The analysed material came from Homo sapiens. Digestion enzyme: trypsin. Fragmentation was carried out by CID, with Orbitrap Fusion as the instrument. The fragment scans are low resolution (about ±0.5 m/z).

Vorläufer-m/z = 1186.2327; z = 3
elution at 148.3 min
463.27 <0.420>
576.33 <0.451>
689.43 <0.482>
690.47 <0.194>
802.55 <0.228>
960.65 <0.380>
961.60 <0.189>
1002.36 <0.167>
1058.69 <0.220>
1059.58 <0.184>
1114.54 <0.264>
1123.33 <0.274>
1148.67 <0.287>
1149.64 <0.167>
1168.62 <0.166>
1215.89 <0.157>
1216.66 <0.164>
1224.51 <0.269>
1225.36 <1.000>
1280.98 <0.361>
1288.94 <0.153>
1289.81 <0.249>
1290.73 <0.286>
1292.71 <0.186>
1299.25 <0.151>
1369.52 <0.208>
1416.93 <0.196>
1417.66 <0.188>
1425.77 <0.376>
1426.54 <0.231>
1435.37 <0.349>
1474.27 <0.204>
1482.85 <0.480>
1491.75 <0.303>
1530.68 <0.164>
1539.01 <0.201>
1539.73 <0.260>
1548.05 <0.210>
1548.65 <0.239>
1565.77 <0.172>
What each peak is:
y_2	463.27
y_3	576.33
y_4	689.43
y_5	802.55
y_7	960.65
y_9	1148.67
y_11	1292.71
y_19(2+)	1002.36
y_20(2+)	1058.69
y_24(2+)	1288.94
y_27(2+)	1482.85
b_25(2+)	1299.25
b_30(2+)	1548.05
y_30(3+) or y_21-17(2+)	1114.54
b_24-18(2+) or y_23(2+)	1224.51
b_27-17(2+) or b_27-18(2+)	1369.52
y_4 13C	690.47
y_7 13C	961.60
y_9 13C	1149.64
Best hit: ESESC[Carbamidomethyl]DC[Carbamidomethyl]LQGFQLTHSLGGGTGSGMGTLLISK[TMT6plex], probability 90%
Modified residues: carbamidomethylation on C5, carbamidomethylation on C7 and a TMT 6/10/11-plex tag on K32
Chemical formula: C145[13C]4H243N40[15N]O53S3
Precursor mass error: -2.4 ppm
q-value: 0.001
Observed mass: 3555.676 Da
Residues whose order the peaks leave open: E1-C5, D6-L8, Q9-Q12, T14-T21, G22-S23, G24-M25, G26-T27, S31-K32